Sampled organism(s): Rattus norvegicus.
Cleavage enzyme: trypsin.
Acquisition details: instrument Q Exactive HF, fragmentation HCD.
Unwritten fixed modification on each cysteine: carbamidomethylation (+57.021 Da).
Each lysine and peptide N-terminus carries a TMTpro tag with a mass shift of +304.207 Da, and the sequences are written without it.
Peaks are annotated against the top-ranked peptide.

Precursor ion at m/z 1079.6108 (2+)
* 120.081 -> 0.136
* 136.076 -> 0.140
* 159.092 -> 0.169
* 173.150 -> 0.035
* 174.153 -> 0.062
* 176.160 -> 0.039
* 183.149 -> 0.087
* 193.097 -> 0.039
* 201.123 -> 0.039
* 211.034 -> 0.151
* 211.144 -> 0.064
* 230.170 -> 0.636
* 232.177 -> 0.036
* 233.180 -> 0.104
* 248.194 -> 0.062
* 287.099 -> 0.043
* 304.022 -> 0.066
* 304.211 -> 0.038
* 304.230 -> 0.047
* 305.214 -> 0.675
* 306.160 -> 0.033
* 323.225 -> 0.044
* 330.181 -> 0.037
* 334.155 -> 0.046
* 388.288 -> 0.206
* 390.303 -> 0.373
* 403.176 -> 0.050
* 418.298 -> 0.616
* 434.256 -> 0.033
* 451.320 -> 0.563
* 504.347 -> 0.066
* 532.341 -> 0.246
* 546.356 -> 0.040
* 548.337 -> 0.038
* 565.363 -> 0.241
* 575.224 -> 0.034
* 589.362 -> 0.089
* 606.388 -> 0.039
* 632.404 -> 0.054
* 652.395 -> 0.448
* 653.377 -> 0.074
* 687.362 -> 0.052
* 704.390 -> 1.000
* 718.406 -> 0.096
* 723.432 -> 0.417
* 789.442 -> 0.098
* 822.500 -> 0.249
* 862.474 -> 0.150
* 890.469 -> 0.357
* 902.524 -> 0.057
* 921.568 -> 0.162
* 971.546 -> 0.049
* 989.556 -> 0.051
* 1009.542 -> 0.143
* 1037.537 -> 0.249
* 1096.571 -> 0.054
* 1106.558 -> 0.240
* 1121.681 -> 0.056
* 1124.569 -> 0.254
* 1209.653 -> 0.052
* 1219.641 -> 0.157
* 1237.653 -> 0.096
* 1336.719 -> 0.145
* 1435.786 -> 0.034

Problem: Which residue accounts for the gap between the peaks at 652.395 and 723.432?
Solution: The step is 71.037; alanine (A) has residue mass 71.037 and matches it.

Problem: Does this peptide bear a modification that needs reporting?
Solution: None to report.

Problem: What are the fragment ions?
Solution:
451.320  y1 +K
565.363  y2 +N
652.395  y3 +S
723.432  y4 +A
822.500  y5 +V
921.568  y6 +V
1121.681  y8 +SI
418.298  b1 +L
532.341  b2 +N
589.362  b3 +G
704.390  b4 +D
890.469  b5 +W
1037.537  b6 +F
1124.569  b7 +S
1237.653  b8 +I
1336.719  b9 +V
1435.786  b10 +V
548.337  y2-NH3
687.362  b4-NH3
1106.558  b7-H2O
1219.641  b8-H2O
390.303  a1
504.347  a2
862.474  a5
1009.542  a6
1096.571  a7
1209.653  a8
201.123  internal-SI
287.099  internal-NGD
306.160  internal-WF-CO
334.155  internal-WF
120.081  immonium F
159.092  immonium W
305.214  whole tag

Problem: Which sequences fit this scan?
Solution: LNGDWFSIVVASNK [0.99]